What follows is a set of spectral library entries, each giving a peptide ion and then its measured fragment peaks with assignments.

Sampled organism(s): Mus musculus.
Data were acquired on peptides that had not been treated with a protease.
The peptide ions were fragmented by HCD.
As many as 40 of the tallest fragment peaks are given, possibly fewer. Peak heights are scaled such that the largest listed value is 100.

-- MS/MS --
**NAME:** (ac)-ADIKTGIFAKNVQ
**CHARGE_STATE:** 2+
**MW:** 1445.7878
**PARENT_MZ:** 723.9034
peak 102.056 / 20
peak 110.072 / 18
peak 120.081 / 47 (imm. F)
peak 123.081 / 12
peak 129.103 / 100
peak 130.050 / 11 (y_1-NH3)
peak 136.076 / 32
peak 147.077 / 29 (y_1)
peak 159.092 / 11
peak 165.055 / 15
peak 169.086 / 14
peak 169.134 / 16
peak 177.087 / 51
peak 182.081 / 38
peak 184.073 / 12
peak 197.129 / 17
peak 201.124 / 26
peak 225.098 / 35
peak 229.082 / 11 (b_2)
peak 245.186 / 15
peak 283.129 / 26
peak 290.171 / 12
peak 314.171 / 19 (a_3)
peak 342.166 / 19 (b_3)
peak 392.709 / 36
peak 426.168 / 13
peak 442.243 / 12
peak 486.292 / 11
peak 488.283 / 11 (y_4)
peak 490.689 / 11
peak 553.322 / 13 (y_10++)
peak 601.333 / 15 (b_11++)
peak 650.867 / 13 (b_12++)
peak 687.358 / 46
peak 706.389 / 11 (y_6)
peak 795.414 / 11
peak 883.479 / 48
peak 942.903 / 11
peak 977.543 / 20 (y_9)
peak 996.563 / 22
Estimated probability: 0.99

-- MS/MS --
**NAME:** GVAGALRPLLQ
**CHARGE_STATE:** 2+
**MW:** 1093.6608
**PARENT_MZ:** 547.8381
peak 104.054 / 52
peak 115.087 / 30
peak 120.081 / 17
peak 123.081 / 10
peak 129.103 / 100 (a_2)
peak 130.050 / 27 (y_1-NH3)
peak 143.082 / 23
peak 147.077 / 48 (y_1)
peak 147.113 / 10
peak 157.098 / 50 (b_2)
peak 162.022 / 8
peak 179.049 / 25
peak 183.113 / 10
peak 184.074 / 28
peak 211.144 / 10 (int(PL))
peak 217.137 / 31
peak 228.135 / 10 (b_3)
peak 229.101 / 18
peak 234.178 / 10
peak 260.161 / 16 (y_2)
peak 274.122 / 20
peak 294.182 / 25
peak 308.092 / 20
peak 316.151 / 8
peak 328.198 / 8
peak 393.250 / 15
peak 470.298 / 12 (y_4)
peak 593.367 / 13
peak 625.379 / 12 (b_7)
peak 626.401 / 17 (y_5)
peak 708.394 / 44
peak 739.484 / 29 (y_6)
peak 792.510 / 14
peak 810.521 / 12 (y_7)
peak 821.478 / 38
peak 867.542 / 39 (y_8)
peak 920.606 / 8 (a_10)
peak 938.580 / 40 (y_9)
peak 948.601 / 12 (b_10)
peak 952.518 / 17
Estimated probability: 0.99

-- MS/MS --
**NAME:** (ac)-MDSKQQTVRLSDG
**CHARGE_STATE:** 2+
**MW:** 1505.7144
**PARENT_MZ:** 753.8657
peak 120.081 / 11
peak 129.103 / 100
peak 136.062 / 10
peak 145.061 / 11
peak 146.064 / 16 (a_1)
peak 174.059 / 26 (b_1)
peak 175.072 / 9
peak 177.033 / 11
peak 179.049 / 18
peak 184.074 / 13
peak 184.170 / 10
peak 216.135 / 35 (int(SK))
peak 289.086 / 27 (b_2)
peak 308.092 / 25
peak 313.151 / 19 (int(DSK-H2O))
peak 331.162 / 9 (int(DSK))
peak 376.118 / 11 (b_3)
peak 486.203 / 9 (b_4-H2O)
peak 547.284 / 29 (y_5)
peak 558.778 / 13 (b_9++)
peak 566.311 / 15 (y_10++)
peak 596.852 / 9
peak 601.322 / 11
peak 609.826 / 29 (y_11++)
peak 614.261 / 11 (b_5-H2O)
peak 632.272 / 12 (b_5)
peak 646.353 / 14 (y_6)
peak 667.340 / 11 (y_12++)
peak 667.842 / 12 (y_12++ isotope)
peak 716.350 / 23 (b_12++)
peak 744.860 / 13 (p-H2O++)
peak 745.357 / 21 (p-NH3++)
peak 747.401 / 32 (y_7)
peak 755.471 / 13
peak 775.447 / 17
peak 842.474 / 13
peak 875.460 / 40 (y_8)
peak 928.486 / 10
peak 986.491 / 15 (y_9-NH3)
peak 1003.519 / 57 (y_9)
Estimated probability: 0.99